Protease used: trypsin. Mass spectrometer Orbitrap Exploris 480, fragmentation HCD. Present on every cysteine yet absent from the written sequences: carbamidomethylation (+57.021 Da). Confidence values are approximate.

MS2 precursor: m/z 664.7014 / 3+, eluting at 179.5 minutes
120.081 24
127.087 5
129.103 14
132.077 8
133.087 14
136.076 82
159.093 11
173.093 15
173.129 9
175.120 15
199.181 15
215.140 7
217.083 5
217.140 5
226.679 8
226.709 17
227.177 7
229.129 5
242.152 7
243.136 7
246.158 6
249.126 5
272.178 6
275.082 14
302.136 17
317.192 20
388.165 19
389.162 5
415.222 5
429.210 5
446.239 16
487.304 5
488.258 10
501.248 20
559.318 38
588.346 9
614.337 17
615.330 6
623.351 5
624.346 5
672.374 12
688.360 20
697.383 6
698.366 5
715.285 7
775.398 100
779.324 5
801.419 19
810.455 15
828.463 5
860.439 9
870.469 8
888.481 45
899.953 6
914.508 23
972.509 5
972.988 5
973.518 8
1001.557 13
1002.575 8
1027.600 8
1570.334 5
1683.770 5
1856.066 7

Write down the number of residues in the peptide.
Number of residues: 17.

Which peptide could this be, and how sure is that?
NCLLLLTYLISELEAAR [0.99]

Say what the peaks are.
  175.120 y1
  246.158 y2
  317.192 y3
  446.239 y4
  559.318 y5
  688.360 y6
  775.398 y7
  888.481 y8
  1001.557 y9
  275.082 b2
  388.165 b3
  501.248 b4
  614.337 b5
  828.463 b7
  229.129 y2-NH3
  429.210 y4-NH3
  870.469 y8-H2O
  624.346 y11-H2O^2+
  810.455 b7-H2O
  973.518 b8-H2O
  199.181 internal LL-CO
  215.140 internal LT
  217.083 internal SE
  227.177 internal LL
  243.136 internal EL
  136.076 immonium Y

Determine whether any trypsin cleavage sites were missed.
Zero.